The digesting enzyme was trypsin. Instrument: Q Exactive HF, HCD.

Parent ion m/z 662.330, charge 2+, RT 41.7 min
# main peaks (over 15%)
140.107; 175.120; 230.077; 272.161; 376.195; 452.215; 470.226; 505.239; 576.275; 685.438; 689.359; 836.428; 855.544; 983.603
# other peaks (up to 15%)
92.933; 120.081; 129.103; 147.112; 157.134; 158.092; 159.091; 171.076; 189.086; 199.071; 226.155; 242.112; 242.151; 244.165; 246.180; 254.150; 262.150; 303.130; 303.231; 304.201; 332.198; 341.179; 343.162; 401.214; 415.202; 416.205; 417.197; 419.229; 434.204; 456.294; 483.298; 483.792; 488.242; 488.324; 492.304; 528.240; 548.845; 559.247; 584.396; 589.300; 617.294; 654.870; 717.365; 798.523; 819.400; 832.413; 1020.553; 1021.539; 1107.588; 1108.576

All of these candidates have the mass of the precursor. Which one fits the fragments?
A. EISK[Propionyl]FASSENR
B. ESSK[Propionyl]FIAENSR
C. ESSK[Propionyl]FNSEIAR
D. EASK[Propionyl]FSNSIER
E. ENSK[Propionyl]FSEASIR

B, ESSK[Propionyl]FIAENSR. Totals of matched b and y ions: 2 for A, 10 for B, 6 for C, 1 for D and 1 for E.

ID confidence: 90%
Assigned peaks: {"imm(F)": 120.081, "y1-NH3": 158.092, "y1": 175.120, "a2": 189.086, "b2-H2O": 199.071, "internal SK[Propionyl]-CO": 244.165, "internal SK[Propionyl]-H2O": 254.150, "y2": 262.150, "internal SK[Propionyl]": 272.161, "internal K[Propionyl]F-CO": 304.201, "internal K[Propionyl]F": 332.198, "y3": 376.195, "b7-H2O²⁺": 401.214, "internal SK[Propionyl]F": 419.229, "b4-H2O": 470.226, "b4": 488.242, "y4": 505.239, "y5-NH3": 559.247, "y5": 576.275, "y10-NH3²⁺": 589.300, "b5-H2O": 617.294, "y6": 689.359, "y7-NH3": 819.400, "y7": 836.428, "y8": 1020.553, "y9": 1107.588}